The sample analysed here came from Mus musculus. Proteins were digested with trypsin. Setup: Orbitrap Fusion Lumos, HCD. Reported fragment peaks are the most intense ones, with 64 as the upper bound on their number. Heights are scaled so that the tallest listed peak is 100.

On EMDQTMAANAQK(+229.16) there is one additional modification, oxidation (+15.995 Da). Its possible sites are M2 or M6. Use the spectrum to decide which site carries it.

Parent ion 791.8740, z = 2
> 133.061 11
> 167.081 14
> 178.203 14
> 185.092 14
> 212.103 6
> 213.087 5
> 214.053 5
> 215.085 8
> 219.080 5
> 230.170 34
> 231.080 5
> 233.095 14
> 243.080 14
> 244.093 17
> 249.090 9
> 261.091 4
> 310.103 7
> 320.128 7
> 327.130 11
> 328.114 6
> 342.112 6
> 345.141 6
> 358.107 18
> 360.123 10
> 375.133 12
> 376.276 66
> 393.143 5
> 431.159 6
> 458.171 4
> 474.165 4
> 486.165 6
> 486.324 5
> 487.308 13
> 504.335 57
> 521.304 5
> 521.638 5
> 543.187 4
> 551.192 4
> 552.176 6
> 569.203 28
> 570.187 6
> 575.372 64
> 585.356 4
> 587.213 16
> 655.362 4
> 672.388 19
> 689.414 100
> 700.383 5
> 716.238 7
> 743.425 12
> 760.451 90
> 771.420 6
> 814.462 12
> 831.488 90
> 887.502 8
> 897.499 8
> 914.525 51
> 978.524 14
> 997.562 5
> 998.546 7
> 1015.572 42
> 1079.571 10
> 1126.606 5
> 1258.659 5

Modification at M6 explains b2+ at 261.091, y7+ at 978.524 and y8+ at 1079.571; modification at M2 does not. EMDQTM(+15.99)AANAQK(+229.16), modified at M6.

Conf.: 99%
Annotated peaks: {"y4+": 689.414, "y5+": 760.451, "y6+": 831.488, "y1+": 376.276, "y3+": 575.372, "y2+": 504.335, "y7-CH4SO+": 914.525, "y8-CH4SO+": 1015.572, "tag ion": 230.170, "y4-NH3+": 672.388, "b3-H2O+": 358.107, "internal DQ": 244.093, "b5-H2O+": 587.213, "b2-H2O+": 243.080, "y7+": 978.524, "a2+": 233.095, "y2-NH3+": 487.308, "y5-NH3+": 743.425, "internal MDQ": 375.133, "y6-NH3+": 814.462, "internal DQT-H2O": 327.130, "y8+": 1079.571, "internal TM(+15.99)": 249.090, "internal TM(+15.99)A": 320.128, "internal DQT": 345.141, "b4-H2O+": 486.165, "y2-H2O+": 486.324, "internal M(+15.99)A": 219.080, "y10-CH4SO+": 1258.659, "internal TM(+15.99)-H2O": 231.080, "b2+": 261.091}